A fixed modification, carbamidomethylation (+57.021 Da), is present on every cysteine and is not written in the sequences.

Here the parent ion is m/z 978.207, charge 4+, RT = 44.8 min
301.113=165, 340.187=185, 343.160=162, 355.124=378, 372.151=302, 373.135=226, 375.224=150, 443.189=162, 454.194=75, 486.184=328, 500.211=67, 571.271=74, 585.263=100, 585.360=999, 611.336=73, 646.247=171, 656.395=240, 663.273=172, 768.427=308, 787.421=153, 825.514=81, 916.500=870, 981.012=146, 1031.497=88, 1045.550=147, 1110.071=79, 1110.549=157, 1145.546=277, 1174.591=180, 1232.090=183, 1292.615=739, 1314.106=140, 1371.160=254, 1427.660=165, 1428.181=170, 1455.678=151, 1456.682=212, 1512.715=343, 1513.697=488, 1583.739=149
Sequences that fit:
- [Acetyl]-AEQDVENDLLDYDEEEEPQAPQESTPAPPKKDIK	probable
Elemental formula: C167H257N41O67; Calculated mass: 3908.7963 Da; Matched intensity: 39%; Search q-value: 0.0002; Neutral mass: 3908.799 Da
Marked peaks:
mz,ion
343.16,a3
355.12,int(EQD-H2O)
373.14,int(EQD)
375.22,y3
486.18,b4
611.34,y17+++
768.43,y14++
825.51,y7
916.50,y17++
981.01,y18++
1045.55,y19++
1110.07,y20++
1174.59,y21++
1232.09,y22++
1371.16,y24++
1427.66,y25++

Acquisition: organism=Homo sapiens. The sample: strain: M9-ENL1; material: cell lysate; extract: neutravidin pull-down with biotinylated micheliolide probe. Digestion was done with trypsin. Instrument used: Q Exactive Plus. Fragmentation used: HCD.